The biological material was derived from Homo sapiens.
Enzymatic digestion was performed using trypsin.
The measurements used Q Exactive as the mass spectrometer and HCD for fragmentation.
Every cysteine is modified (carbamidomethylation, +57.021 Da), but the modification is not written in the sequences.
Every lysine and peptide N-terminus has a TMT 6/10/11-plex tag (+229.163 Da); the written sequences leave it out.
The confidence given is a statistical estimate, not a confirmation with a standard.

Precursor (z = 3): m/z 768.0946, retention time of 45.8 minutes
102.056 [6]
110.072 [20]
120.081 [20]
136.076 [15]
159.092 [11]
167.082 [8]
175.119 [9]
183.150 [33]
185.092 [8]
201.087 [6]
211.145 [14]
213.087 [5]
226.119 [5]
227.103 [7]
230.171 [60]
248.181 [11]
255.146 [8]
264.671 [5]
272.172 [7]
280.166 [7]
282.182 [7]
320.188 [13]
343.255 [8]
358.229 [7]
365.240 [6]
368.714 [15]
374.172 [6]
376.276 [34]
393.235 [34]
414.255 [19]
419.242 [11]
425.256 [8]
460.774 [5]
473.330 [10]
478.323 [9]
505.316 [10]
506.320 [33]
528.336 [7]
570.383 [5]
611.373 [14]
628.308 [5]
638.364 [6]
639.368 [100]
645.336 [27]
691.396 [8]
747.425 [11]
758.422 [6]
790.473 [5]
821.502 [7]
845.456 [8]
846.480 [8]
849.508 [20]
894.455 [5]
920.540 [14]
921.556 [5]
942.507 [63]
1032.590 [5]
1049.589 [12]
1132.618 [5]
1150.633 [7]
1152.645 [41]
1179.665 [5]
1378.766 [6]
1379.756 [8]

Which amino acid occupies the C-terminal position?
Arginine, i.e. R.

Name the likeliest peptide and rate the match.
1. PSPQPLAETPIPSLPEFPR	99%

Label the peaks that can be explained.
102.056 = imm. E, 120.081 = imm. F, 167.082 = SP-18 internal, 175.119 = y(1), 183.150 = PL-28 internal, 185.092 = SP internal, 201.087 = AE internal, 211.145 = PL internal, 226.119 = PQ internal, 227.103 = PE internal, 230.171 = cleaved tag, 255.146 = y(2)-17, 272.172 = y(2), 282.182 = PLA internal, 374.172 = PEF internal, 414.255 = b(2), 419.242 = y(3), 611.373 = a(4), 628.308 = y(5)-17, 639.368 = b(4), 645.336 = y(5), 758.422 = y(6), 845.456 = y(7), 849.508 = b(6), 920.540 = b(7), 942.507 = y(8), 1049.589 = b(8), 1132.618 = b(9)-18, 1150.633 = b(9), 1152.645 = y(10)

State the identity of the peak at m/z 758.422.
m/z 758.422 is assigned as y(6), that is, the last 6 residues (LPEFPR), charge 1+.

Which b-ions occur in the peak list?
b2, b4, b6, b7, b8 and b9.

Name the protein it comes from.
Tensin-1 (TNS1, Q9HBL0), residues 805 to 823.

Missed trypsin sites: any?
No site was missed.